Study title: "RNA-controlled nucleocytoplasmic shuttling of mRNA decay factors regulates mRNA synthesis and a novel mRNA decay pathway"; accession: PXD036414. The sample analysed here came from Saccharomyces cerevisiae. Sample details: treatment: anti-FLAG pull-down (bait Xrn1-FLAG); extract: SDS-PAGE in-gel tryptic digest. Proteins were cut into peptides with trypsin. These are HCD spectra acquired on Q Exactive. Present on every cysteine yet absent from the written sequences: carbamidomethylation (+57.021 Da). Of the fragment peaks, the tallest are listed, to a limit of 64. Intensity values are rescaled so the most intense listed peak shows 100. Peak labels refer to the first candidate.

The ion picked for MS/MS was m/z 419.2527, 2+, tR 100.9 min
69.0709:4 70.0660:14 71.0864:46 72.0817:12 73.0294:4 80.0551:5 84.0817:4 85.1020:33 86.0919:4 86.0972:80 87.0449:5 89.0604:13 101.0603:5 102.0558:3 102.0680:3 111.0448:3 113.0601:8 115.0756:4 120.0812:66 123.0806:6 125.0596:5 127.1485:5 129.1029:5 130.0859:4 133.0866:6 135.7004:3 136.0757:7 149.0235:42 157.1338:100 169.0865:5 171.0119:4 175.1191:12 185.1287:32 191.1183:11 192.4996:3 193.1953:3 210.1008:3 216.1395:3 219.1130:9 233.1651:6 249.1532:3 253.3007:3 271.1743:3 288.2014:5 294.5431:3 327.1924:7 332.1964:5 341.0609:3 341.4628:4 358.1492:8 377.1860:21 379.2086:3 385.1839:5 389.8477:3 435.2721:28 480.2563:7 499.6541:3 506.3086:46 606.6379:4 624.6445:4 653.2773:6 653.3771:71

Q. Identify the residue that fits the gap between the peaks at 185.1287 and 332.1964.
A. It works out to 147.0677, which fits phenylalanine (F) (residue mass 147.0684).

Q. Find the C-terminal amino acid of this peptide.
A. R = arginine.

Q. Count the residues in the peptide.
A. 7 residues.

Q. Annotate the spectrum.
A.
- imm L/I, 86.0972
- imm F, 120.0812
- a2, 157.1338
- y1, 175.1191
- b2, 185.1287
- int(FA-CO), 191.1183
- int(FA), 219.1130
- y2-NH3, 271.1743
- y2, 288.2014
- y5^2, 327.1924
- b3, 332.1964
- y3, 435.2721
- y4, 506.3086
- y5, 653.3771

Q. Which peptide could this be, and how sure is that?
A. ALFAFIR (prob. 95%)